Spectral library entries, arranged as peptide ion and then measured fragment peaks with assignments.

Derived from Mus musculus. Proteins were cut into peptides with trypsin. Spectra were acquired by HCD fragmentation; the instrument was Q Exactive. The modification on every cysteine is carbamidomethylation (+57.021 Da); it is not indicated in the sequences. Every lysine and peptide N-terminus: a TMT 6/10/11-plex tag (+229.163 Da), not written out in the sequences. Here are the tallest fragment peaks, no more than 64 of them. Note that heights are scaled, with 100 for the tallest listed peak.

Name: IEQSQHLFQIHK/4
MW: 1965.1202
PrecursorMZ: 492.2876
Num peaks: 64
101.071 19 imm(Q)
102.055 4 imm(E)
110.071 100 imm(H)
120.081 14 imm(F)
136.075 4
156.076 4
165.102 2
175.119 2
199.107 3
221.103 3
223.155 9 int(HL-CO)
230.170 46 intact tag
233.164 4 int(LF-CO)
248.180 6
249.097 3
251.150 11 int(HL)
257.170 22 y2^2+
261.159 3 int(LF)
276.134 5 int(FQ)
313.243 2
313.712 3 y3^2+
315.259 5 a1
330.201 5
335.191 3
343.253 14 b1
369.227 3 y4-NH3^2+
376.275 46 y1
380.208 4
386.259 2
389.218 4 int(LFQ)
427.254 13 y8^3+
444.301 3 a2
451.275 3 y5^2+
454.244 3
462.758 9
467.749 3 b6-H2O^2+
468.242 6 b6-NH3^2+
472.296 19 b2
476.755 25 b6^2+
489.322 6
507.817 3 y6^2+
510.851 11
513.334 36 y2
519.300 4
524.848 18
526.276 3 int(QHLF)
533.297 11 b7^2+
572.358 3 a3
576.347 3 y7^2+
578.349 3
600.354 12 b3
606.831 5 b8^2+
615.344 3
626.417 8 y3
659.393 3 a4
669.375 4 b4-H2O
687.386 7 b4
704.412 3
708.458 4
754.477 3 y4
787.449 4 a5
797.435 3 b5-H2O
815.444 18 b5
901.543 5 y5
Match probability: 0.99

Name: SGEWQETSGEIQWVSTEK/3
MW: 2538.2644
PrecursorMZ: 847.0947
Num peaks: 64
101.071 12 imm(Q)
102.055 12 imm(E)
110.071 12
120.081 26
132.081 8
136.075 31
138.055 10
145.061 6 int(SG)
159.091 60 imm(W)
171.076 8
185.092 7
187.071 15 int(GE)
213.087 17
221.092 6
230.170 65 intact tag
242.149 15 int(IQ)
248.180 25
258.159 6
270.108 9
274.103 12 int(SGE)
315.144 9 int(WQ)
345.176 6
376.275 76 y1
409.205 9
417.185 9
459.730 6
473.328 11
473.726 14
489.758 8
503.265 32 b3
505.317 25 y2
515.246 8
523.343 13
524.250 8
549.756 6
558.761 13
587.271 12
606.365 25 y3
617.308 12
637.387 9
657.376 7
689.344 23 b4
693.397 100 y4
764.344 10
766.428 12
787.375 8
792.465 45 y5
817.401 30 b5
833.364 14
851.373 18
874.408 6
881.455 8
936.462 6
946.445 38 b6
964.459 16
978.511 43
1047.492 19 b7
1106.615 7
1134.525 11 b8
1191.547 11 b9
1292.589 7 a10
1320.588 45 b10
1433.671 13 b11
1561.731 11 b12
Match probability: 0.99

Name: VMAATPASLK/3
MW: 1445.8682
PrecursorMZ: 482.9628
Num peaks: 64
110.060 5
110.071 24
120.081 23
133.043 4
136.075 5
141.102 41 int(PA-CO)
158.092 4
159.091 12
169.097 29 int(PA)
173.128 9
173.149 5
175.086 5
175.119 13
176.159 4
183.149 4
186.087 4
187.144 4
188.159 4
196.071 6
214.082 15
230.170 71 intact tag
232.092 3
238.118 10 int(PAS-H2O)
248.180 16
256.129 10 int(PAS)
292.691 5
301.243 12 a1
327.165 4
329.200 5
329.238 31 b1
338.688 4
343.198 5
345.177 4
358.228 11
360.199 9
363.739 4 y5-H2O^2+
367.228 4
372.744 5 y5^2+
376.275 100 y1
377.727 15
386.259 3
457.806 9
460.278 36 b2
471.312 14
489.359 32 y2
491.302 7
503.321 8 a3
507.266 19
531.315 71 b3
542.349 15
558.380 4 y3-H2O
574.358 9 a4
576.391 66 y3
602.352 67 b4
620.350 17
629.418 7 y4-H2O
647.428 39 y4
659.371 15
675.409 9 a5
685.389 21 b5-H2O
703.400 32 b5
733.435 4
744.481 17 y5
1033.738 4
Match probability: 0.99